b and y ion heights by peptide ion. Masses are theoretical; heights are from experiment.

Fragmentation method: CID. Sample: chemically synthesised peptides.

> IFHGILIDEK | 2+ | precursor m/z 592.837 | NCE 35
261.160|0.029 = b2+
276.155|0.231 = y2+
309.179|0.003 = y5++
341.208|0.024 = b6++
391.182|0.116 = y3+
397.750|0.036 = b7++
398.219|0.248 = b3+
455.240|0.123 = b4+
455.263|0.123 = b8++
462.761|1.000 = y8++
504.266|0.101 = y4+
519.785|0.040 = b9++
536.295|0.440 = y9++
568.324|0.149 = b5+
617.350|0.110 = y5+
681.408|0.108 = b6+
730.435|0.100 = y6+
787.456|0.500 = y7+
794.492|0.115 = b7+
909.519|0.409 = b8+
924.515|0.294 = y8+
1038.562|0.052 = b9+
1071.583|0.008 = y9+

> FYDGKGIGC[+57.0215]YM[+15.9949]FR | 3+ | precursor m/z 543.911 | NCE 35
175.119|0.013 = y1+
235.115|0.007 = y3++
306.145|0.001 = b5++
311.139|0.137 = b2+
316.647|0.011 = y4++
322.187|0.011 = y2+
391.198|0.009 = b7++
396.662|0.016 = y5++
425.173|0.025 = y6++
426.166|0.033 = b3+
469.223|0.035 = y3+
483.187|0.007 = b4+
499.724|0.015 = b9++
510.225|0.014 = y8++
574.273|0.019 = y9++
581.255|0.009 = b10++
602.784|0.117 = y10++
611.282|0.010 = b5+
632.286|0.050 = y4+
654.773|0.012 = b11++
660.297|1.000 = y11++
668.304|0.005 = b6+
728.307|0.006 = b12++
741.829|0.343 = y12++
781.388|0.020 = b7+
792.317|0.012 = y5+
838.409|0.008 = b8+
849.338|0.025 = y6+
962.422|0.003 = y7+
998.440|0.007 = b9+
1019.444|0.015 = y8+
1147.539|0.001 = y9+
1161.503|0.001 = b10+

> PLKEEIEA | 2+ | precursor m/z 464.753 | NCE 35
211.144|0.059 = b2+
219.098|0.063 = y2+
299.166|0.014 = b5++
332.182|0.030 = y3+
339.239|0.056 = b3+
355.708|0.101 = b6++
359.685|0.006 = y6++
416.227|0.002 = y7++
420.229|1.000 = b7++
468.282|0.006 = b4+
590.267|0.018 = y5+
597.324|0.120 = b5+
710.408|0.423 = b6+
718.362|0.329 = y6+
831.446|0.084 = y7+
839.451|0.061 = b7+

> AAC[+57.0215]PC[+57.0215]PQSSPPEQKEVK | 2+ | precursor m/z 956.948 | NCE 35
303.112|0.034 = b3+
375.224|0.020 = y3+
400.165|0.024 = b4+
477.766|0.003 = y8++
503.319|0.035 = y4+
521.282|0.004 = y9++
560.196|0.069 = b5+
628.828|0.005 = y11++
631.377|0.072 = y5+
657.248|0.033 = b6+
677.354|0.180 = y12++
757.369|0.040 = y13++
760.420|0.037 = y6+
785.307|0.061 = b7+
805.896|1.000 = y14++
834.361|0.023 = b15++
857.473|0.080 = y7+
872.339|0.048 = b8+
883.895|0.068 = b16++
885.911|0.446 = y15++
921.430|0.032 = y16++
954.525|0.001 = y8+
959.371|0.005 = b9+
1041.557|0.145 = y9+
1056.424|0.010 = b10+
1128.589|0.156 = y10+
1153.476|0.002 = b11+
1256.648|0.011 = y11+
1282.519|0.045 = b12+
1353.701|0.422 = y12+
1410.578|0.025 = b13+
1513.732|0.018 = y13+
1538.673|0.017 = b14+
1610.784|0.122 = y14+
1667.715|0.038 = b15+
1766.784|0.008 = b16+
1770.815|0.001 = y15+

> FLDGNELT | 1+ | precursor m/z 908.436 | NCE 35
261.160|0.003 = b2+
362.192|0.004 = y3+
376.187|0.003 = b3+
433.208|0.020 = b4+
476.235|0.039 = y4+
533.257|0.013 = y5+
547.251|0.064 = b5+
648.284|0.521 = y6+
676.294|0.456 = b6+
761.368|0.277 = y7+
789.378|1.000 = b7+

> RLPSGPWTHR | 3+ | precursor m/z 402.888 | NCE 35
156.593|0.061 = y2++
175.119|0.239 = y1+
184.126|0.011 = b3++
207.116|0.072 = y3++
227.642|0.021 = b4++
256.153|0.049 = b5++
270.192|0.095 = b2+
300.156|0.010 = y4++
304.679|0.235 = b6++
312.178|0.303 = y2+
348.682|0.638 = y5++
367.245|0.109 = b3+
377.193|0.230 = y6++
413.226|0.685 = y3+
420.709|0.013 = y7++
448.243|0.135 = b8++
454.277|0.157 = b4+
469.236|0.052 = y8++
511.299|1.000 = b5+
516.772|0.048 = b9++
599.305|0.412 = y4+
608.352|0.024 = b6+
696.358|0.050 = y5+
753.379|0.019 = y6+
794.431|0.059 = b7+
840.411|0.011 = y7+
895.478|0.024 = b8+
937.464|0.006 = y8+

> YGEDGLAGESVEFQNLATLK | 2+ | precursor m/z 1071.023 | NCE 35
350.135|0.013 = b3+
361.245|0.079 = y3+
432.282|0.103 = y4+
465.162|0.121 = b4+
522.183|0.021 = b5+
545.366|0.073 = y5+
625.343|0.008 = y11++
635.267|0.085 = b6+
659.409|0.163 = y6+
706.304|0.149 = b7+
718.375|0.012 = y13++
763.326|0.032 = b8+
787.467|0.204 = y7+
810.436|0.011 = y15++
892.368|0.223 = b9+
934.536|0.447 = y8+
960.981|0.034 = y18++
979.400|0.076 = b10+
989.492|0.060 = y19++
1063.578|0.276 = y9+
1078.469|0.026 = b11+
1162.647|0.270 = y10+
1207.511|0.147 = b12+
1249.679|0.821 = y11+
1354.580|0.080 = b13+
1378.721|0.187 = y12+
1435.743|1.000 = y13+
1482.638|0.078 = b14+
1506.780|0.660 = y14+
1596.681|0.033 = b15+
1619.864|0.052 = y15+
1676.885|0.181 = y16+
1709.765|0.077 = b16+
1780.802|0.093 = b17+
1791.912|0.015 = y17+
1881.850|0.035 = b18+
1977.976|0.013 = y19+
1994.934|0.028 = b19+

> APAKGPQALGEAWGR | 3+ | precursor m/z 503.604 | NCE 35
169.097|0.016 = b2+
175.119|0.005 = y1+
209.614|0.005 = y3++
213.129|0.004 = b5++
232.140|0.072 = y2+
240.134|0.046 = b3+
245.132|0.006 = y4++
261.655|0.004 = b6++
309.653|0.007 = y5++
325.685|0.057 = b7++
338.164|0.040 = y6++
361.203|0.172 = b8++
368.229|0.089 = b4+
394.706|0.189 = y7++
417.745|0.839 = b9++
418.220|0.839 = y3+
425.251|0.028 = b5+
430.225|0.042 = y8++
446.256|0.133 = b10++
489.257|0.298 = y4+
494.254|0.065 = y9++
510.777|0.063 = b11++
522.303|0.009 = b6+
542.780|0.012 = y10++
546.296|0.266 = b12++
571.291|0.037 = y11++
618.299|0.206 = y5+
635.339|0.039 = y12++
639.336|0.089 = b13++
650.362|0.076 = b7+
667.846|0.017 = b14++
670.857|0.338 = y13++
675.321|1.000 = y6+
719.383|0.079 = y14++
721.399|0.208 = b8+
788.405|0.079 = y7+
834.483|0.054 = b9+
859.442|0.039 = y8+
891.505|0.021 = b10+
987.501|0.001 = y9+
1020.547|0.009 = b11+
1091.584|0.004 = b12+
1141.575|0.001 = y11+

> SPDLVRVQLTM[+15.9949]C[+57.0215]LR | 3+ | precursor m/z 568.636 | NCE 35
175.119|0.007 = y1+
185.092|0.056 = b2+
288.203|0.013 = y2+
298.138|0.014 = y4++
300.119|0.122 = b3+
334.690|0.014 = b6++
348.662|0.027 = y5++
384.224|0.014 = b7++
405.204|0.025 = y6++
413.203|0.095 = b4+
448.234|0.075 = y3+
448.253|0.075 = b8++
469.233|0.009 = y7++
504.795|0.037 = b9++
512.271|0.065 = b5+
518.768|0.047 = y8++
555.319|0.033 = b10++
595.269|0.065 = y4+
596.818|0.269 = y9++
628.837|0.004 = b11++
646.352|0.646 = y10++
668.373|0.019 = b6+
696.317|0.095 = y5+
702.894|0.301 = y11++
760.408|1.000 = y12++
765.394|0.023 = b13++
767.441|0.015 = b7+
809.401|0.133 = y6+
895.500|0.026 = b8+
937.459|0.019 = y7+
1008.584|0.021 = b9+
1036.528|0.006 = y8+
1109.631|0.003 = b10+

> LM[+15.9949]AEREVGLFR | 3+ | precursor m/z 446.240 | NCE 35
175.119|0.011 = y1+
218.139|0.005 = y3++
261.127|0.062 = b2+
296.184|0.009 = y5++
309.157|0.007 = b5++
322.187|0.024 = y2+
332.164|0.017 = b3+
360.706|0.006 = y6++
373.679|0.050 = b6++
423.213|0.065 = b7++
435.271|0.039 = y3+
438.756|0.027 = y7++
451.724|0.005 = b8++
461.206|0.003 = b4+
492.293|0.170 = y4+
503.277|0.072 = y8++
508.266|0.006 = b9++
538.796|1.000 = y9++
581.800|0.012 = b10++
591.361|0.016 = y5+
612.314|0.333 = y10++
617.308|0.014 = b5+
720.404|0.005 = y6+
746.350|0.024 = b6+
845.419|0.005 = b7+
902.440|0.004 = b8+
1005.548|0.001 = y8+
1015.524|0.001 = b9+

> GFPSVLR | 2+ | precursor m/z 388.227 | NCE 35
175.119|0.003 = y1+
205.097|0.080 = b2+
286.182|1.000 = y5++
288.203|0.006 = y2+
302.150|0.005 = b3+
359.716|0.001 = y6++
474.303|0.012 = y4+
488.250|0.004 = b5+
571.356|0.231 = y5+
601.334|0.003 = b6+

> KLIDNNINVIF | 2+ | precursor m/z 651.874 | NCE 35
242.186|0.005 = b2+
279.170|0.169 = y2+
349.695|0.001 = b6++
355.270|0.016 = b3+
378.239|0.007 = y3+
406.237|0.004 = b7++
463.259|0.042 = b8++
470.297|0.013 = b4+
492.282|0.021 = y4+
512.793|1.000 = b9++
569.335|0.874 = b10++
584.340|0.011 = b5+
605.366|0.005 = y5+
698.383|0.008 = b6+
719.409|0.006 = y6+
811.467|0.069 = b7+
833.452|0.008 = y7+
925.510|0.066 = b8+
948.479|0.015 = y8+
1024.579|0.693 = b9+
1061.563|0.004 = y9+
1137.663|0.048 = b10+
1174.647|0.001 = y10+

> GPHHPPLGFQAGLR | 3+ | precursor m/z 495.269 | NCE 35
155.081|0.007 = b2+
173.116|0.001 = y3++
175.119|0.019 = y1+
208.634|0.001 = y4++
215.103|0.001 = b4++
263.630|0.063 = b5++
272.664|0.019 = y5++
288.203|0.008 = y2+
292.140|0.022 = b3+
312.156|0.043 = b6++
345.224|0.164 = y3+
346.198|0.072 = y6++
368.698|0.237 = b7++
374.709|0.007 = y7++
397.209|0.078 = b8++
416.262|0.351 = y4+
429.199|0.213 = b4+
431.251|0.005 = y8++
470.743|0.273 = b9++
479.777|0.081 = y9++
526.252|0.054 = b5+
528.303|1.000 = y10++
534.772|0.261 = b10++
544.320|0.244 = y5+
570.291|0.156 = b11++
596.833|0.069 = y11++
598.802|0.043 = b12++
623.305|0.003 = b6+
655.344|0.028 = b13++
665.362|0.104 = y12++
691.389|0.051 = y6+
713.889|0.003 = y13++
736.389|0.036 = b7+
748.410|0.205 = y7+
793.410|0.055 = b8+
861.494|0.023 = y8+
940.479|0.029 = b9+
958.547|0.009 = y9+
1055.600|0.018 = y10+
1068.537|0.001 = b10+
1196.596|0.001 = b12+